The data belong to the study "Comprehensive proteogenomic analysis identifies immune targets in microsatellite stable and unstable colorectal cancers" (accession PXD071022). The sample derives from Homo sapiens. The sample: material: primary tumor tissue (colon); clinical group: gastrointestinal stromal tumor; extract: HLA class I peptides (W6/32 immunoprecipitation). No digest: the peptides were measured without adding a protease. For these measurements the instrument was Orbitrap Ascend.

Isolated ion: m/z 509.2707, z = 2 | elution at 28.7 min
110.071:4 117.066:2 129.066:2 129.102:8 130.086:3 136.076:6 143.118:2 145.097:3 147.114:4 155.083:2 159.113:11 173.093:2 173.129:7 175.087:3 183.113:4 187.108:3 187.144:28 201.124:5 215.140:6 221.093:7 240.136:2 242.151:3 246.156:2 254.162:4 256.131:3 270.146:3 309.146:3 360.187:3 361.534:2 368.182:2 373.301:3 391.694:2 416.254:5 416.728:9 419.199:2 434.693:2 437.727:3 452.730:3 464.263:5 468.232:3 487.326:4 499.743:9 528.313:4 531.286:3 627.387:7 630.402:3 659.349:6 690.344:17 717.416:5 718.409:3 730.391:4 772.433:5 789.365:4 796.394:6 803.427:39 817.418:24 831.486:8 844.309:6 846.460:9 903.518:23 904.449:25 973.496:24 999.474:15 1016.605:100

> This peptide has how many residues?
9 amino acid residues.

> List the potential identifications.
ISSAQDRQL - near certain

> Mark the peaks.
173.129 = a2, 183.113 = b2-H2O, 201.124 = b2, 242.151 = y2-H2O, 270.146 = b3-H2O, 452.730 = y8++, 531.286 = y4, 659.349 = y5, 730.391 = y6, 817.418 = y7, 904.449 = y8

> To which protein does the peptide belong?
Forkhead box protein K1 (FOXK1, P85037), residues 318 to 326.

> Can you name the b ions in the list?
b2.